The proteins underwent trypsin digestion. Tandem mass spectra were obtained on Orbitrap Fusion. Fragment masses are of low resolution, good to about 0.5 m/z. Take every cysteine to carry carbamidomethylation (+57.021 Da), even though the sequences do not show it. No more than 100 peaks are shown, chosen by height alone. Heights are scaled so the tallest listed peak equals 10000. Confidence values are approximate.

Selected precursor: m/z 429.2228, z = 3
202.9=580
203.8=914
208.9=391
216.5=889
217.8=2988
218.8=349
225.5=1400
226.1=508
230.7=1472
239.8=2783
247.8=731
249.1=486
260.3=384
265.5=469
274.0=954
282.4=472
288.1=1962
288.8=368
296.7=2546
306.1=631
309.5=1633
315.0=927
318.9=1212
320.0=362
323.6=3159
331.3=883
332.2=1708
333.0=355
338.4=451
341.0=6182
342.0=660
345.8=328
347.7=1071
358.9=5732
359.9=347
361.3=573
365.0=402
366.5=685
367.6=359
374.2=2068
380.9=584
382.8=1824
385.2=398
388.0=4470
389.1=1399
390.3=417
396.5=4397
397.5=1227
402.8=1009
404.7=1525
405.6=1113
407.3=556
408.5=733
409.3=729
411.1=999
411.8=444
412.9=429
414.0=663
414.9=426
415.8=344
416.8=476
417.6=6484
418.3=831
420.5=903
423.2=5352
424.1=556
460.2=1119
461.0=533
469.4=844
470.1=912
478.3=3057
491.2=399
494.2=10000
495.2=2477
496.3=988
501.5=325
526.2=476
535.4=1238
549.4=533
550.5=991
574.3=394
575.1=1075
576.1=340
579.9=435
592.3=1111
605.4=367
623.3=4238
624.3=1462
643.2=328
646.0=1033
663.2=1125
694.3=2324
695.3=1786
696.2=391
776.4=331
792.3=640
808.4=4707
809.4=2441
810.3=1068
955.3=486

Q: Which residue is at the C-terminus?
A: Lysine, i.e. K.

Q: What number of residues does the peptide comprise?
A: 12 residues.

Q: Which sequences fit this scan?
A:
- PAHTANAEYIAK (prob. 0.99)

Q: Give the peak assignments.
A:
m/z 239.8: b5^2
m/z 296.7: b6^2
m/z 306.1: b3
m/z 331.3: y3
m/z 332.2: b7^2
m/z 347.7: y6^2
m/z 396.5: b8^2
m/z 404.7: y7^2
m/z 407.3: b4
m/z 423.2: parent-H2O^3
m/z 460.2: b5-H2O
m/z 478.3: b9^2
m/z 494.2: y4
m/z 495.2: y4 isotope
m/z 592.3: b6
m/z 623.3: y5
m/z 624.3: y5 isotope
m/z 663.2: b7
m/z 694.3: y6
m/z 792.3: b8
m/z 808.4: y7
m/z 809.4: y7 isotope

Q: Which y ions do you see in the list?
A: y3, y4, y5, y6 and y7.